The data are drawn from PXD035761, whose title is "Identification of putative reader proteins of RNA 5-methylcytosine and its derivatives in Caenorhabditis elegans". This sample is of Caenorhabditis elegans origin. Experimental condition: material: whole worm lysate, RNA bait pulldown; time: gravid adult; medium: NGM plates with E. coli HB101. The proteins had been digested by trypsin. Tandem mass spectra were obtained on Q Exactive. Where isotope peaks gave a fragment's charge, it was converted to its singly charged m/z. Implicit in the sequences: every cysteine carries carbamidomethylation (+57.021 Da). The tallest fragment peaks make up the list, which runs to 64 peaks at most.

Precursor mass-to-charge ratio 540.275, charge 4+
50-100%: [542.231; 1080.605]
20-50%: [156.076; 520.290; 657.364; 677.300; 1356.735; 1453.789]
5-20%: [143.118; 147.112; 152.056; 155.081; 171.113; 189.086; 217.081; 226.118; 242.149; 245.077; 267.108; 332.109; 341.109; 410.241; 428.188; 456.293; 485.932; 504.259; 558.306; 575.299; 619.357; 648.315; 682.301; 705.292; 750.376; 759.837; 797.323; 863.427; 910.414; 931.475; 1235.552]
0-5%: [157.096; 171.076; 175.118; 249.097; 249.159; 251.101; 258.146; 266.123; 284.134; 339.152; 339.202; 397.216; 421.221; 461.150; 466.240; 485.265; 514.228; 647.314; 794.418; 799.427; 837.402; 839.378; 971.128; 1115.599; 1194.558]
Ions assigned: 542.23 -> b4, 1453.79 -> y14, 1356.74 -> y13, 677.30 -> a5, 657.36 -> y6, 428.19 -> b3, 226.12 -> PGA internal, 705.29 -> b5, 147.11 -> y1, 410.24 -> PGAIA internal, 931.48 -> y8, 242.15 -> GAI internal, 558.31 -> y10(2+), 466.24 -> y8(2+), 794.42 -> y7, 258.15 -> y2-H2O, 485.27 -> y14(3+), 339.20 -> PGAI internal, 1115.60 -> y10
Candidate sequences:
  [Formyl]-RDQNYPGAIAIHHPNVAEK (fairly confident, 90%)
Modifications: formylation on the N-terminus
Chemical formula: C94H144N30O29
Monoisotopic mass: 2157.0715 Da
Intensity explained: 43%
Bonds covered: 9 of 18
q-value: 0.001
From protein: Protease 1 (P15636)
Residues: 342-360
Organism: Achromobacter lyticus
Neutral mass: 2157.071 Da
Residues the ladder does not order: R1-Q3, G7-I9, A10-I11, P14-E18